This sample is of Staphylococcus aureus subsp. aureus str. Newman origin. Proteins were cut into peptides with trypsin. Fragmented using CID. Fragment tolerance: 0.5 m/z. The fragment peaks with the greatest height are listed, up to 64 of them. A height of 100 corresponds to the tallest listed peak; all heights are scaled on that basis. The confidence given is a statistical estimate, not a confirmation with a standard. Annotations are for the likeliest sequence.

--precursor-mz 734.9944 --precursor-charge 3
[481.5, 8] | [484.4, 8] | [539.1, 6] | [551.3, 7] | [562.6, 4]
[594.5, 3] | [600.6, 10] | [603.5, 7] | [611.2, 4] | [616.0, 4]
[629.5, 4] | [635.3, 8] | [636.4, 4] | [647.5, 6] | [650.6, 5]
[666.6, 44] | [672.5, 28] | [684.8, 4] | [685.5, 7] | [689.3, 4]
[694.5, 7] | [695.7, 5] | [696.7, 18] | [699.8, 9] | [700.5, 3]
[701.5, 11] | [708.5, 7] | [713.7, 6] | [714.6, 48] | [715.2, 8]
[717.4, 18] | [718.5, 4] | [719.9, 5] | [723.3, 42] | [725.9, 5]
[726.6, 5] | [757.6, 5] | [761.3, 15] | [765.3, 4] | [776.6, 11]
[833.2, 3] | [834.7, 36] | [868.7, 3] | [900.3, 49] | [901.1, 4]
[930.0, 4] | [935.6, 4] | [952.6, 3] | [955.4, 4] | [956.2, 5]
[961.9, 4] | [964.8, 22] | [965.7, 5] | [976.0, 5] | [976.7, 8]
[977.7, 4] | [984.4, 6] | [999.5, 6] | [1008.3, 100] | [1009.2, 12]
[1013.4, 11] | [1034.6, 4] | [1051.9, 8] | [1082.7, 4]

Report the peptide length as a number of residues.
The peptide is 18 residues long.

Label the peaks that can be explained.
y4	484.4
y5	647.5
y6	776.6
y11^2	696.7
y12^2	761.3
y13^2	834.7
y14^2	900.3
y14^3	600.6
y15^2	964.8
y16^2	1008.3
y16^3	672.5
y17^2	1051.9
y17^3	701.5
b12^2	714.6

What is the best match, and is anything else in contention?
#1 TSSEMM(+15.99)EWEDGKEYPVIR (strong)
#2 TSSEM(+15.99)MEWEDGKEYPVIR (very weak)
Positional isomers that this scan does not fully resolve.

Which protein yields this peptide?
Large ribosomal subunit protein bL31B (rpmE2, A6QIW4), residues 30 to 47.

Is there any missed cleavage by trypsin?
1, after K12.

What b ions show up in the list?
b12.